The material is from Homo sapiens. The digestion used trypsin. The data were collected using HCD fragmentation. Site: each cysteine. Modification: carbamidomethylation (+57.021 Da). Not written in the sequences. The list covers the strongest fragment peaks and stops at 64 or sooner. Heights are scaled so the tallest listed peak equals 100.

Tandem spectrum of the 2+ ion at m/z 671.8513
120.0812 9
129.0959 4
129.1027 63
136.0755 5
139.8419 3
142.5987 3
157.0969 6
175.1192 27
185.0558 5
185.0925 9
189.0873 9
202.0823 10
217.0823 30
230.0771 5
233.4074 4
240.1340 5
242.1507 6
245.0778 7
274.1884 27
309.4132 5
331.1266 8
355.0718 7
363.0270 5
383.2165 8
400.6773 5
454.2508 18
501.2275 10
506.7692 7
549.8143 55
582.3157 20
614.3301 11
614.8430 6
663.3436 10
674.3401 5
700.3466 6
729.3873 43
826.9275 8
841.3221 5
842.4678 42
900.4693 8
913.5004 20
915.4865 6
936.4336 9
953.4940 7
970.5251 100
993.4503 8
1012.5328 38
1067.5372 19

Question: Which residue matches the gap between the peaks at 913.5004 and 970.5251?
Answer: For a gap of 57.0247, the match is glycine (G), with residue mass 57.0215.

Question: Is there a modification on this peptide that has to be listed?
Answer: No modification to report.

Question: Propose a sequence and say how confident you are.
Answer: DEKGALFQAHAR - firm

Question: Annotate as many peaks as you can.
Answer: y1 at 175.12 | y3 at 383.22 | y4 at 454.25 | y5 at 582.32 | y6 at 729.39 | y7 at 842.47 | y8 at 913.50 | y9 at 970.53 | y10(2+) at 549.81 | y11(2+) at 614.33 | b2 at 245.08 | b5 at 501.23 | y9-NH3 at 953.49 | a2 at 217.08 | prec-NH3(2+) at 663.34 | internal GAL at 242.15 | immonium F at 120.08

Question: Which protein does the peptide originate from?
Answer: Acyl-coenzyme A thioesterase 1 (ACOT1, Q86TX2), residues 40 to 51 (not unique: other genes encoding it, 1).

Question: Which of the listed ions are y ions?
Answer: y1, y3, y4, y5, y6, y7, y8, y9, y10 and y11.